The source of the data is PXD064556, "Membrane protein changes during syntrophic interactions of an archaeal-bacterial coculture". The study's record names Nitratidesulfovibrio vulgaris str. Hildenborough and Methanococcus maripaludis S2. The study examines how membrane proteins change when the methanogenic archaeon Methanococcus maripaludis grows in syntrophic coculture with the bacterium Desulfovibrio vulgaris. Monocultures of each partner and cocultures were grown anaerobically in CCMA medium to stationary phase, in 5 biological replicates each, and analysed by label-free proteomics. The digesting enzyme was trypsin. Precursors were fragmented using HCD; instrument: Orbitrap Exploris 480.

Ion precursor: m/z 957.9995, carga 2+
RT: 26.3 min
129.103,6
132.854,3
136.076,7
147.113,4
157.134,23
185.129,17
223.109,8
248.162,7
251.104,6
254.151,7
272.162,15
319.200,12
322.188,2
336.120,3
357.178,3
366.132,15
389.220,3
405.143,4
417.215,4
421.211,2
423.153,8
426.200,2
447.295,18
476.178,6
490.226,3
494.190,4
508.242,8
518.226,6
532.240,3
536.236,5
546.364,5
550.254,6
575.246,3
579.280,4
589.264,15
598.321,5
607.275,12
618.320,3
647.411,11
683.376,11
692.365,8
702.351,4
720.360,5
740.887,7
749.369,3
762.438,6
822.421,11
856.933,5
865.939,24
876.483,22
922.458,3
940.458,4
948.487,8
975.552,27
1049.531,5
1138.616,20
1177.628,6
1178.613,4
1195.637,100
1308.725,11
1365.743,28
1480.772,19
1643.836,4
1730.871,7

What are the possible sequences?
1) AISYDGIGYVNDTVKATK	almost certain, 99%

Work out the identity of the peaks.
129.103 = y1-H2O, 136.076 = imm. Y, 147.113 = y1, 157.134 = a2, 185.129 = b2, 223.109 = internal-SY-CO, 248.162 = y2, 251.104 = internal-SY, 254.151 = b3-H2O, 272.162 = b3, 319.200 = y3, 336.120 = internal-YDG, 366.132 = internal-SYD, 417.215 = b4-H2O, 423.153 = internal-SYDG, 447.295 = y4, 532.240 = b5-H2O, 546.364 = y5, 550.254 = b5, 579.280 = a6, 589.264 = b6-H2O, 598.321 = y11^2, 607.275 = b6, 647.411 = y6, 683.376 = y13^2, 692.365 = a7, 702.351 = b7-H2O, 720.360 = b7, 740.887 = y14^2, 762.438 = y7, 822.421 = y15^2, 856.933 = y16-H2O^2, 865.939 = y16^2, 876.483 = y8, 975.552 = y9, 1138.616 = y10, 1177.628 = y11-H2O, 1178.613 = y11-NH3, 1195.637 = y11, 1308.725 = y12, 1365.743 = y13, 1480.772 = y14, 1643.836 = y15, 1730.871 = y16

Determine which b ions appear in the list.
b2, b3, b5, b6 and b7.

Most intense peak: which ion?
m/z 1195.637 represents y11, namely the last 11 residues (GYVNDTVKATK), charge 1+.